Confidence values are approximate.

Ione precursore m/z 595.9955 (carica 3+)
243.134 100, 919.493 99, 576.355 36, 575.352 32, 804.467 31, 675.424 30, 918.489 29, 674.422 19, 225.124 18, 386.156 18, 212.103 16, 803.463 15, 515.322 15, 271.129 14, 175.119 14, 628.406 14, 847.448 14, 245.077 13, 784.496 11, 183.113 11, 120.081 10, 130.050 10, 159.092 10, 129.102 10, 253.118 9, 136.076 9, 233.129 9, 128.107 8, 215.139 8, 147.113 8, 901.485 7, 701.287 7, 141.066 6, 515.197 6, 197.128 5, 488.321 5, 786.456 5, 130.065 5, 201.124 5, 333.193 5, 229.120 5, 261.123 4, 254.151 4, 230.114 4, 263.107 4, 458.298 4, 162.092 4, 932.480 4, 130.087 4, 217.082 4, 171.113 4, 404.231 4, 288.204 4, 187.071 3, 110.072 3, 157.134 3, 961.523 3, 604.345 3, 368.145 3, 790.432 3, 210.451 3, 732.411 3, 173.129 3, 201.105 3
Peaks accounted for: 147.113 is y1, 458.298 is y4, 515.322 is y5, 628.406 is y6, 784.496 is y8, 243.134 is b2, 129.102 is y1-H2O, 130.087 is y1-NH3, 225.124 is b2-H2O, 215.139 is a2
First choice: EIISEMGELGVLGPTIK, probability 90%
Elemental formula: C79H136N18O26S
Theoretical neutral mass: 1784.9594 Da
Matched intensity: 24%
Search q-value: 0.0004
From protein: Glutaryl-CoA dehydrogenase, mitochondrial (GCDH, Q92947)
Residues: 95-111
Protein's organism: Homo sapiens
Observed mass: 1784.965 Da
Order taken from the database: E1-I2, I3-L9, G10-V11, P14-I16

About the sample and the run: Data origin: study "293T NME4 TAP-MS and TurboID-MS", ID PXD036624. Sample organism: Homo sapiens. Experimental condition: strain: HEK293T; material: cells; treatment: bait: NME4. Proteins were subjected to digestion with trypsin. Spectra from Q Exactive HF, fragmentation method HCD.